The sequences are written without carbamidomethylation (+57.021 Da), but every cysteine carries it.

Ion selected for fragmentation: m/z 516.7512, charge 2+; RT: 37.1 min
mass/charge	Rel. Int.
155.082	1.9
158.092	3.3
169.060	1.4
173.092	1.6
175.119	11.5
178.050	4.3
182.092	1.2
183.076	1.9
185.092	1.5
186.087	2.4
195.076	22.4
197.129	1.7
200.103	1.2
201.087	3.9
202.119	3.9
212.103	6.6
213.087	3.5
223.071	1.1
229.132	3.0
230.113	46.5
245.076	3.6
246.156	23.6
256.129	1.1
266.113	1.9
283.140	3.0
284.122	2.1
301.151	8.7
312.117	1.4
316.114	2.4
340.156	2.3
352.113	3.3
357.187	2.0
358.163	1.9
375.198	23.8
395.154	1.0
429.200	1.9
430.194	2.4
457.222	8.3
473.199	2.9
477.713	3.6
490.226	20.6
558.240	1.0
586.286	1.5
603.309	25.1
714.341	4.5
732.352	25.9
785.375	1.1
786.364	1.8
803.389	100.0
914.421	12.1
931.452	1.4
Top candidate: TQAEIDEAR
Chance of being right: 0.99
Modifications: none
Formula: C41H69N13O18
Calculated mass: 1031.4884 Da
Bonds covered: 8 of 8
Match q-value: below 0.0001
Organism: Ruegeria pomeroyi
Neutral mass: 1031.488 Da
Residues whose order the peaks leave open: none
Fragment annotation: y7 = 803.389 | b2 = 230.113 | y6 = 732.352 | y5 = 603.309 | y3 = 375.198 | y2 = 246.156 | y4 = 490.226 | y8-NH3 = 914.421 | y1 = 175.119 | b3 = 301.151 | y8-H2O^2 = 457.222 | b2-H2O = 212.103 | y6-H2O = 714.341 | a2 = 202.119 | internal AE = 201.087 | internal DE = 245.076 | b2-NH3 = 213.087 | y1-NH3 = 158.092 | b3-H2O = 283.140 | y2-NH3 = 229.132 | y4-NH3 = 473.199 | internal DEA = 316.114 | b4 = 430.194 | b3-NH3 = 284.122 | y3-H2O = 357.187 | internal AE-H2O = 183.076 | y6-NH3^2 = 358.163 | internal AEID = 429.200 | y7-NH3 = 786.364 | internal AE-CO = 173.092 | y5-NH3 = 586.286 | y8 = 931.452 | internal QA = 200.103 | y7-H2O = 785.375

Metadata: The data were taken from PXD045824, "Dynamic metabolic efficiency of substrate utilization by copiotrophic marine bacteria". Species listed for the study: Alteromonas macleodii and Ruegeria pomeroyi DSS-3. Conditions of this sample: strain: DSS-3; material: cells; medium: acetate. Proteins were cut into peptides with trypsin. MS used: Orbitrap Fusion.